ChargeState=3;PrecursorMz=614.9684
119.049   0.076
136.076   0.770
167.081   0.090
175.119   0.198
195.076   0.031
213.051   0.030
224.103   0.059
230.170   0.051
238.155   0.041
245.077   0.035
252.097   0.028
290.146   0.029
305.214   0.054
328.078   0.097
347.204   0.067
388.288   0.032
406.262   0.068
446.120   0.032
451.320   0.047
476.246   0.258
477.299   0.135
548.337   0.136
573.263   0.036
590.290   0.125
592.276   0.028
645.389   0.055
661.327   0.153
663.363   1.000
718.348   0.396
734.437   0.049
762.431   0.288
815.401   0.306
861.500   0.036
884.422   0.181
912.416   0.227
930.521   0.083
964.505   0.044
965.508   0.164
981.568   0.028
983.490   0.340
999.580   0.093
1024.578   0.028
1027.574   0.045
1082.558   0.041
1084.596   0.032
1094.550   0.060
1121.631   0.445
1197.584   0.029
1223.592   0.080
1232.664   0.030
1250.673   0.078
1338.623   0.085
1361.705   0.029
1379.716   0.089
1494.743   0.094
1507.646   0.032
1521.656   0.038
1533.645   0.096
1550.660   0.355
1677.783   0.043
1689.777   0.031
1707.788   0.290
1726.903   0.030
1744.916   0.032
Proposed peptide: [TMTpro]-TAADVVS[Phospho]PGANSVDR, 99%
Elemental formula: C67[13C]7H125N20[15N]2O30P | Calculated mass: 1841.8845 Da | Precursor mass error: -0.6 ppm | Intensity explained: 50% | Bond coverage: 13 of 14 | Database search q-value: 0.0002 | From protein: OTU domain-containing protein 4 (Otud4, B2RRE7) | Residues: 994-1008 | Species: Mus musculus | Order taken from the database: S12-V13
Fragment assignments: y_1 = 175.119, y_2 = 290.146, y_4 = 476.246, y_5 = 590.290, y_6 = 661.327, y_7 = 718.348, y_8 = 815.401, b_1 = 406.262, b_2 = 477.299, b_3 = 548.337, b_4 = 663.363, b_5 = 762.431, b_6 = 861.500, y_5-NH3 = 573.263, y_9-H3PO4 = 884.422, y_10-H3PO4 = 983.490, y_11-H3PO4 = 1082.558, y_12-H3PO4 = 1197.584, b_7-H3PO4 = 930.521, b_8-H3PO4 = 1027.574, b_9-H3PO4 = 1084.596, a_5 = 734.437, cleaved tag = 305.214

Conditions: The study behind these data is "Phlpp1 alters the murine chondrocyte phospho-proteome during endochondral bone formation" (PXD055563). In terms of species, the sample is from Mus musculus. Recorded for this sample: material: chondrocytes; extract: phosphopeptide enriched (Fe-NTA); fraction: 08. Cleaved with trypsin. Instrument of acquisition: Orbitrap Fusion Lumos.